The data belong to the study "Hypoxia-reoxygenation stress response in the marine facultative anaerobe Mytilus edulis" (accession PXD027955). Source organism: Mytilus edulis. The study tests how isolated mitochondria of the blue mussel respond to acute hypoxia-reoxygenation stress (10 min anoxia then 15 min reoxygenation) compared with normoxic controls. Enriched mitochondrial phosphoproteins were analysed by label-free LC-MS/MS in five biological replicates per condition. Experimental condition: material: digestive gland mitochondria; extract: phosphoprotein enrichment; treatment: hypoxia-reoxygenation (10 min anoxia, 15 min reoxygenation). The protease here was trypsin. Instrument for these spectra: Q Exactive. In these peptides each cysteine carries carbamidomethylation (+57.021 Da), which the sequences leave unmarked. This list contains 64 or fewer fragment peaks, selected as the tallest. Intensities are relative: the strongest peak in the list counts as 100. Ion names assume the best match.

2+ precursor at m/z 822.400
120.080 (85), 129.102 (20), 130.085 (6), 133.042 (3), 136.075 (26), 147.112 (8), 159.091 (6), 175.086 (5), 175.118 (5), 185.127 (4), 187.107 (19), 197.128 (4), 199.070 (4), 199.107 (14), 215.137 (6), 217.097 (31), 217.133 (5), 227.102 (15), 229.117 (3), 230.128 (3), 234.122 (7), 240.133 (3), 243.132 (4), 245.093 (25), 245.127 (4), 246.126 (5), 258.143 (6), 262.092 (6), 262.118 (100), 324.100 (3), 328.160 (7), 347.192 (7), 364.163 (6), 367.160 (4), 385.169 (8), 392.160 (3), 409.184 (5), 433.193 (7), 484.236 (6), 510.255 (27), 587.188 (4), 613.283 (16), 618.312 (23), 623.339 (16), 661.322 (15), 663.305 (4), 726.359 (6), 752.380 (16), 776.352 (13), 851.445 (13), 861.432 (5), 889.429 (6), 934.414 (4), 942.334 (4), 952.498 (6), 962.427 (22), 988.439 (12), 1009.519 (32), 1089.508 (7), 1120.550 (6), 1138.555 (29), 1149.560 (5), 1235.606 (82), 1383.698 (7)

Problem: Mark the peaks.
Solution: y1 +K (147.112), y3 +AE (347.192), y4 +Y (510.255), y5 +L (623.339), y6 +E (752.380), y7 +V (851.445), y8 +T (952.498), y9 +G (1009.519), y10 +E (1138.555), y11 +P (1235.606), y11^2+ (618.312), b2 +FN (262.118), b3 +F (409.184), y1-H2O (129.102), y1-NH3 (130.085), y2-H2O (258.143), y10-H2O (1120.550), b2-NH3 (245.093), b3-NH3 (392.160), a2 (234.122), internal-PE-CO (199.107), internal-EL-CO (215.137), internal-FP-CO (217.133), internal-PE (227.102), internal-VE (229.117), internal-EL (243.132), internal-FP (245.127), internal-PEGT (385.169), internal-PEGTV (484.236), internal-PEGTVE (613.283), immonium F (120.080), immonium Y (136.075)

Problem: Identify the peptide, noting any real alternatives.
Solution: FNFPEGTVELYAEK (99%)